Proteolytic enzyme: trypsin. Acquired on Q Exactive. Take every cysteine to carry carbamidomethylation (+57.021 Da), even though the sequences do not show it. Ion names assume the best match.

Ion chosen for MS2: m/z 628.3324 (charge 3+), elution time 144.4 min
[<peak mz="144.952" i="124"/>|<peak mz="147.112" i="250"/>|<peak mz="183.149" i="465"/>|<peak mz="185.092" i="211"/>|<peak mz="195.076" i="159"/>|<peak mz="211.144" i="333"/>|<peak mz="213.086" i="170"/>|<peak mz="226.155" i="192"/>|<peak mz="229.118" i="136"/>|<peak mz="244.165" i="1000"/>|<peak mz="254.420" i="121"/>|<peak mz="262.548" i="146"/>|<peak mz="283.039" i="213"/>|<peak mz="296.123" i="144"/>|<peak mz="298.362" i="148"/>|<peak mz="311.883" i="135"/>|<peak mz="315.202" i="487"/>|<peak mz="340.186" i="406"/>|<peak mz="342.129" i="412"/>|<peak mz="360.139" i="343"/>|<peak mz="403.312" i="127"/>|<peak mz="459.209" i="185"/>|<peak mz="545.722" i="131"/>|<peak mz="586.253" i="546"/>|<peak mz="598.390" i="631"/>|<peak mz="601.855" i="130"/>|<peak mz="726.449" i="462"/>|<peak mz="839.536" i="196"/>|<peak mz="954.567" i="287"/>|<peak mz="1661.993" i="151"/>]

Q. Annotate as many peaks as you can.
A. 147.112 y1, 244.165 y2, 315.202 y3, 598.390 y6, 726.449 y7, 839.536 y8, 954.567 y9, 360.139 b3, 459.209 b4, 226.155 y2-H2O, 213.086 b2-H2O, 342.129 b3-H2O, 183.149 int(PL-CO), 211.144 int(PL), 229.118 int(EV), 340.186 int(PLE), 586.253 int(PLEMD)

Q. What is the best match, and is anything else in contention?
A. {"ETEVPLEMDIQGLLAPK": "99%"}

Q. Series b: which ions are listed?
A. b3 and b4.

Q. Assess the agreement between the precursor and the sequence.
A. The calculated value is m/z 628.3325, and the resulting error is -0.2 ppm.

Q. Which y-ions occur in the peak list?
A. y1, y2, y3, y6, y7, y8 and y9.

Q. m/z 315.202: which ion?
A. m/z: 315.202 | Ion: y3 | Description: the last 3 residues (APK), charge 1+